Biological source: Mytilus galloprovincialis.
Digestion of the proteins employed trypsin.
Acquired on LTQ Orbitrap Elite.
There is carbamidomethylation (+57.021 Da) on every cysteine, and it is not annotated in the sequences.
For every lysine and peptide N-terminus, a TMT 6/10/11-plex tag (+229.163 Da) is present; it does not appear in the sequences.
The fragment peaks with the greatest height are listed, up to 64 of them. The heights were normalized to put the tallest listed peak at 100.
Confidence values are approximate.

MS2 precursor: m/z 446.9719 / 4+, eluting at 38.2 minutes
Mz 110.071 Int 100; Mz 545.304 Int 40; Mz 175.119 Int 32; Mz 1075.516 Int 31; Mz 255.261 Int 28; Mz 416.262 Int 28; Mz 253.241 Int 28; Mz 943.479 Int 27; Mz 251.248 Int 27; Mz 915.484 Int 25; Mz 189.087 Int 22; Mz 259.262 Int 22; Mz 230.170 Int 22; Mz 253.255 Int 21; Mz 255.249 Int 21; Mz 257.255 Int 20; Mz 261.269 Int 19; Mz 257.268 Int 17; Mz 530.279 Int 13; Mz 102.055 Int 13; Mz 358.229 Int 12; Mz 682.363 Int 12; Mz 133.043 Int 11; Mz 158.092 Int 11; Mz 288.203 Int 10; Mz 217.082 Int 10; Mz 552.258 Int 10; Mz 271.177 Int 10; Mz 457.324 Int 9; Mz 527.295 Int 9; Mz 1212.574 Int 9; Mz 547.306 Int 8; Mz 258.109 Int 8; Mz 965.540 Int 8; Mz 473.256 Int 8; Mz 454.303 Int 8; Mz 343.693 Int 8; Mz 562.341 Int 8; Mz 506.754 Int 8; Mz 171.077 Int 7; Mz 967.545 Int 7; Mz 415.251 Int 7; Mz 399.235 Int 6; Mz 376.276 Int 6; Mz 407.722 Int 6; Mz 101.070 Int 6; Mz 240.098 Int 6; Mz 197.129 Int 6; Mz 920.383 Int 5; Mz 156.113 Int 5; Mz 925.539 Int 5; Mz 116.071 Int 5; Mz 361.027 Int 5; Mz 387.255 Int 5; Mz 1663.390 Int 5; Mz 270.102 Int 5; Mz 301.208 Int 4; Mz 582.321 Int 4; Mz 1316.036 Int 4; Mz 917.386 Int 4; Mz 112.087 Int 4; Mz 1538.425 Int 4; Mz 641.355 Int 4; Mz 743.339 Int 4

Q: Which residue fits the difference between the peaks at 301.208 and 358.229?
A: The residue mass of glycine (G) is 57.021, which matches the gap of 57.021.

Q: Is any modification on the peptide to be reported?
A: Negative.

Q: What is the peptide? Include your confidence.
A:
1. AGGDRQECHEQIR (99%)

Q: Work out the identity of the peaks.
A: y1 175.119 | y2 288.203 | y3 416.262 | y4 545.304 | y5 682.363 | b1 301.208 | b2 358.229 | b3 415.251 | b4 530.279 | b5++ 343.693 | b6++ 407.722 | b7 943.479 | b8++ 552.258 | y1-NH3 158.092 | y2-NH3 271.177 | y3-NH3 399.235 | y4-H2O 527.295 | a3 387.255 | a7 915.484 | QE-H2O internal 240.098 | QE internal 258.109 | imm(Q) 101.070 | imm(E) 102.055 | imm(H) 110.071 | imm(R-NH3) 112.087 | imm(C(cam)) 133.043 | tag ion 230.170

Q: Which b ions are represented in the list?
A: b1, b2, b3, b4, b5, b6, b7 and b8.

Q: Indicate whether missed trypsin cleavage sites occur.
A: Cleavage did not occur after R5; the total is 1.

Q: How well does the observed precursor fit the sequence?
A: The mass error is -0.1 ppm, as the calculated m/z is 446.9719.